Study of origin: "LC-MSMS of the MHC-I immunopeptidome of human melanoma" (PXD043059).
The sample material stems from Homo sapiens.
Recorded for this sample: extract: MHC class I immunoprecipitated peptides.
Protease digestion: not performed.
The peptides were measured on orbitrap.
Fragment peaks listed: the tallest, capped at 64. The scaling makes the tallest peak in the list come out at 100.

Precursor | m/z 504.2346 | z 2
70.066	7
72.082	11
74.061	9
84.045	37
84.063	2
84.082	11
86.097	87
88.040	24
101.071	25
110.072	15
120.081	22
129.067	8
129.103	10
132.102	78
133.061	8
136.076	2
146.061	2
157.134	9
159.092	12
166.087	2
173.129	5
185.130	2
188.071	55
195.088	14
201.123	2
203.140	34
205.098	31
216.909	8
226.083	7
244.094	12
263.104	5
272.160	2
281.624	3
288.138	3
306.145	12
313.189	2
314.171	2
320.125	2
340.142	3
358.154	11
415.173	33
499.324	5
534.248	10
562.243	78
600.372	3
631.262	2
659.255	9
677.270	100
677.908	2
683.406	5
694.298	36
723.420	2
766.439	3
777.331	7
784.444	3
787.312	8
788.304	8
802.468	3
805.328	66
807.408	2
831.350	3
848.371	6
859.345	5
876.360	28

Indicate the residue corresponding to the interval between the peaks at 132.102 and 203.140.
Subtraction gives 71.038, which matches the residue mass of alanine (A) (71.037).

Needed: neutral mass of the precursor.
In daltons, 1006.455, from (m/z − 1.00728) × 2.

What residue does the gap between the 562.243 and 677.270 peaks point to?
The residue mass of aspartate (D) is 115.027, which matches the gap of 115.027.

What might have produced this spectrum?
HGYGFDQAL
Assignment confidence: almost certain
Not ruled out: none

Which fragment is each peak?
132.102 [y1] | 203.140 [y2] | 195.088 [b2] | 358.154 [b3] | 415.173 [b4] | 562.243 [b5] | 281.624 [b5 2+] | 677.270 [b6] | 805.328 [b7] | 876.360 [b8] | 185.130 [y2-H2O] | 313.189 [y3-H2O] | 314.171 [y3-NH3] | 340.142 [b3-H2O] | 659.255 [b6-H2O] | 787.312 [b7-H2O] | 788.304 [b7-NH3] | 859.345 [b8-NH3] | 534.248 [a5] | 777.331 [a7] | 848.371 [a8] | 205.098 [internal GF] | 244.094 [internal DQ] | 263.104 [internal FD] | 320.125 [internal GFD] | 84.045 [imm. Q-NH3] | 86.097 [imm. L/I] | 88.040 [imm. D] | 101.071 [imm. Q] | 110.072 [imm. H] | 120.081 [imm. F] | 136.076 [imm. Y]

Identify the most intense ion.
It is b6 at m/z 677.270: the first 6 residues (HGYGFD), charge 1+.